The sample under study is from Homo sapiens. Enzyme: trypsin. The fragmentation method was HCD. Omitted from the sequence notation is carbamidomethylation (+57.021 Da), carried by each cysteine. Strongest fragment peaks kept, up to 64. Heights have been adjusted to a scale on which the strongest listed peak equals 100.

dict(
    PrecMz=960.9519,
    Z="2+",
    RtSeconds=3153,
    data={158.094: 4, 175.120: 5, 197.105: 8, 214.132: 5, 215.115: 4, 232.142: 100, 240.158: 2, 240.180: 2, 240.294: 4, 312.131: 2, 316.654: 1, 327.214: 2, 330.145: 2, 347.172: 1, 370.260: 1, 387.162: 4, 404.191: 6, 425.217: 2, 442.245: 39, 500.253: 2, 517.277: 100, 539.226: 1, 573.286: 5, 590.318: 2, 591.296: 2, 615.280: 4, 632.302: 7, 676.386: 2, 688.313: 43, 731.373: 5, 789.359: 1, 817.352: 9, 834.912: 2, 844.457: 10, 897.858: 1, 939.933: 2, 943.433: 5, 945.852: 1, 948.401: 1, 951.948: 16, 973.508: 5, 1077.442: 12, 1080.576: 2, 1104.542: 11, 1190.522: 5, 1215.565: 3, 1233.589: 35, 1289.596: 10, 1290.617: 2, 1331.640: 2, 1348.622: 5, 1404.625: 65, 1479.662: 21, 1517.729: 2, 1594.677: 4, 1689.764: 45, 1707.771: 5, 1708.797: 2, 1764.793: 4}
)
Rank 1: GRLDMDEMELVDLGDGR
Chance of being right: 0.99
PTMs: none | Molecular formula: C77H129N23O30S2 | Precursor error: +9.1 ppm | Explained intensity: 94% | From protein: Spermatogenesis-associated protein 13 (SPATA13, Q96N96) | Observed mass: 1919.889 Da | Residues the ladder does not order: G1-R2
Fragment annotation: 158.094 -> y1-NH3+ | 175.120 -> y1+ | 197.105 -> b2-NH3+ | 214.132 -> b2+ | 215.115 -> y2-NH3+ | 232.142 -> y2+ | 327.214 -> b3+ | 330.145 -> y3-NH3+ | 347.172 -> y3+ | 387.162 -> y4-NH3+ | 404.191 -> y4+ | 425.217 -> b4-NH3+ | 442.245 -> b4+ | 500.253 -> y5-NH3+ | 517.277 -> y5+ | 539.226 -> b9++ | 573.286 -> b5+ | 615.280 -> y6-NH3+ | 632.302 -> y6+ | 688.313 -> b6+ | 731.373 -> y7+ | 789.359 -> a7+ | 817.352 -> b7+ | 844.457 -> y8+ | 948.401 -> b8+ | 951.948 -> precursor-H2O++ | 973.508 -> y9+ | 1077.442 -> b9+ | 1104.542 -> y10+ | 1190.522 -> b10+ | 1215.565 -> y11-H2O+ | 1233.589 -> y11+ | 1289.596 -> b11+ | 1348.622 -> y12+ | 1404.625 -> b12+ | 1479.662 -> y13+ | 1517.729 -> b13+ | 1594.677 -> y14+ | 1689.764 -> b15+ | 1707.771 -> y15+